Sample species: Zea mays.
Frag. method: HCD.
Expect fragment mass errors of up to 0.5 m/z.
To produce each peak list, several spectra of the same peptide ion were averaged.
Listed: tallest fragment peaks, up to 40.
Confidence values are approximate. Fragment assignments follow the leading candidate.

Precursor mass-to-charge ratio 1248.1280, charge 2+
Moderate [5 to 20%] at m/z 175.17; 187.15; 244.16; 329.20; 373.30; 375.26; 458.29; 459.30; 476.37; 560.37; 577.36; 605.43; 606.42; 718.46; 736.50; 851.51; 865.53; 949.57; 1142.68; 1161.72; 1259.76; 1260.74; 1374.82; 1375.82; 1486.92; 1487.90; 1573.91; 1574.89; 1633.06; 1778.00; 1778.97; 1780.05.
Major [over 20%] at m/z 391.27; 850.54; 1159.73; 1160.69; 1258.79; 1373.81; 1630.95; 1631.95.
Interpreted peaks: y(1) +R 175.17, y(3) +SL 375.26, y(4) +T 476.37, y(6) +ME 736.50, y(7) +N 850.54, y(8) +V 949.57, y(10) +PL 1159.73, y(11) +V 1258.79, y(12) +D 1373.81, y(13) +L 1486.92, y(14) +S 1573.91, y(15) +G 1630.95, y(16) +F 1778.00, b(3) +DVN 329.20, b(4) +E 458.29, b(6) +FL 718.46, b(7) +F 865.53, y(10)-17 1142.68, a(2) 187.15, a(5) 577.36, y(5) or b(5) 605.43, y(7)+i 851.51, y(10)+i 1160.69, y(11)+i 1259.76, y(12)+i 1374.82, y(13)+i 1487.90, y(14)+i 1574.89, y(15)+i 1631.95, y(16)+i 1778.97
ID: DVNEFLFGSLDVPLVNMETSLR 0.99
Modified residues: none; Theoretical neutral mass: 2494.2414 Da